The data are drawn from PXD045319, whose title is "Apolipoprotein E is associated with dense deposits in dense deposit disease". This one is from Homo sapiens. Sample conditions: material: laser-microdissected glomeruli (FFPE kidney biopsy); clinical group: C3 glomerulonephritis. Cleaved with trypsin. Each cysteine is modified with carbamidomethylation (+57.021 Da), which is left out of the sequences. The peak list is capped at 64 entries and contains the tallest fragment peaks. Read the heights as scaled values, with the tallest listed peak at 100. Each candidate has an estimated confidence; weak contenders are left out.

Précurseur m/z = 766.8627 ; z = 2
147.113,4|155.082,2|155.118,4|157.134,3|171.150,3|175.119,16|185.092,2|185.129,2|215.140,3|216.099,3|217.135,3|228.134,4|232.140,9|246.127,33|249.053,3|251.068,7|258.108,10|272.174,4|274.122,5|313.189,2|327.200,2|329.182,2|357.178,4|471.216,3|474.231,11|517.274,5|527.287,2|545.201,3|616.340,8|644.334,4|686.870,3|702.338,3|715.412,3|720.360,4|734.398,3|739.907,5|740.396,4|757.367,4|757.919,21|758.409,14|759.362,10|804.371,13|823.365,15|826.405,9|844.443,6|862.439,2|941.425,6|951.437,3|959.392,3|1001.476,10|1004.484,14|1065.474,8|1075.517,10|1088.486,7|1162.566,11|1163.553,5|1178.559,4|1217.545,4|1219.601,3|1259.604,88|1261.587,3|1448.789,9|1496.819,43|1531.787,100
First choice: CLPSACEVVTGSPR
Posterior probability: 99%
Matched intensity: 33%
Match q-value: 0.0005
Protein: von Willebrand factor (VWF, P04275)
Position in protein: 2494-2507
Taxon: Homo sapiens
Observed mass: 1531.711 Da
Explained peaks:
175.119 → y1
272.174 → y2
517.274 → y5
616.340 → y6
715.412 → y7
844.443 → y8
1004.484 → y9
1075.517 → y10
1162.566 → y11
1259.604 → y12
274.122 → b2
246.127 → a2
545.201 → internal PSACE